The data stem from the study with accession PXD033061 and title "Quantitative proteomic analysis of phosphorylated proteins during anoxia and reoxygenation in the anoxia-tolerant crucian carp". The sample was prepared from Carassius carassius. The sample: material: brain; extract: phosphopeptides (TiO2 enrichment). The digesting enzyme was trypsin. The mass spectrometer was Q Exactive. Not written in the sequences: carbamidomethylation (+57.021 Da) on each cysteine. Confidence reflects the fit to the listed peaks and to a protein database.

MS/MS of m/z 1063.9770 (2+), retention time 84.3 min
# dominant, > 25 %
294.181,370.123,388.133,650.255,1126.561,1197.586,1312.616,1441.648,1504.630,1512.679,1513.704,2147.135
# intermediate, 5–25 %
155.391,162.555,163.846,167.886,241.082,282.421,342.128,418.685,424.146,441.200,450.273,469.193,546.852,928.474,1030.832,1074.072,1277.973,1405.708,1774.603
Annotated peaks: 294.18: y2+, 450.27: y4+, 1126.56: y10+, 1197.59: y11+, 1312.62: y12+, 1441.65: y13+, 1512.68: y14+, 388.13: b3+, 241.08: b2-H2O+, 370.12: b3-H2O+, 469.19: b4-H2O+
Best match: EEEVQAEDAGSEQQFGVFK
ID confidence: very likely, 90%
Other candidates: none
Modifications: none
Mass error: -2.1 ppm
Cleavages seen: 8 of 18
From protein: Protein furry homolog-like isoform X1 (LOC113063306, A0A6P6M0R3)